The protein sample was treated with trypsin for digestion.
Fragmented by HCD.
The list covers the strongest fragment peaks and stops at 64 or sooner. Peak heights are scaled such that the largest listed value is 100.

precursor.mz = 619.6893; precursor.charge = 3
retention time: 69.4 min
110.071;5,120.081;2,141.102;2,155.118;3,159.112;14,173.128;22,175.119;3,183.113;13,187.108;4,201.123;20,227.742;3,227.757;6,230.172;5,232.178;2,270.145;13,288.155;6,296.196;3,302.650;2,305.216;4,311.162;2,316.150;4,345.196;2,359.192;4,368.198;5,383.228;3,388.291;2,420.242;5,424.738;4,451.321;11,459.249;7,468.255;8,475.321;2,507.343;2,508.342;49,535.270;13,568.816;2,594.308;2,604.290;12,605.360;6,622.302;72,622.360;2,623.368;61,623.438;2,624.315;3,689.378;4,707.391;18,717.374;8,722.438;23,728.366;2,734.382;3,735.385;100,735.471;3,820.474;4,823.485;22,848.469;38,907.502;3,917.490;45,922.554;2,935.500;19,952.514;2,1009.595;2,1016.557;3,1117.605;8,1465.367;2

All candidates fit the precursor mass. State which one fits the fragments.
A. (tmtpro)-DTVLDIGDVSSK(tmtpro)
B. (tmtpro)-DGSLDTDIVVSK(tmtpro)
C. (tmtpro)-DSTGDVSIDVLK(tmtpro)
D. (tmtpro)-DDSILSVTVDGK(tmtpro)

D, i.e. (tmtpro)-DDSILSVTVDGK(tmtpro). b and y ion matches: 4 for A, 2 for B, 2 for C and 13 for D.

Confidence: 99%
Identified fragments: internal SV-CO = 159.112, internal SI-CO = 173.128, internal SI-H2O = 183.113, internal SV = 187.108, internal SI = 201.123, internal SVT-H2O = 270.145, internal SVT = 288.155, cleaved tag = 305.216, internal DSI = 316.150, b1 = 420.242, y1 = 451.321, y2 = 508.342, b2 = 535.270, a3 = 594.308, b3-H2O = 604.290, y3-H2O = 605.360, b3 = 622.302, y3 = 623.368, a4 = 707.391, b4-H2O = 717.374, y4 = 722.438, b4 = 735.385, a5 = 820.474, y5 = 823.485, b5 = 848.469, a6 = 907.502, b6-H2O = 917.490, y6 = 922.554, b6 = 935.500, y7 = 1009.595, b7-H2O = 1016.557, b8-H2O = 1117.605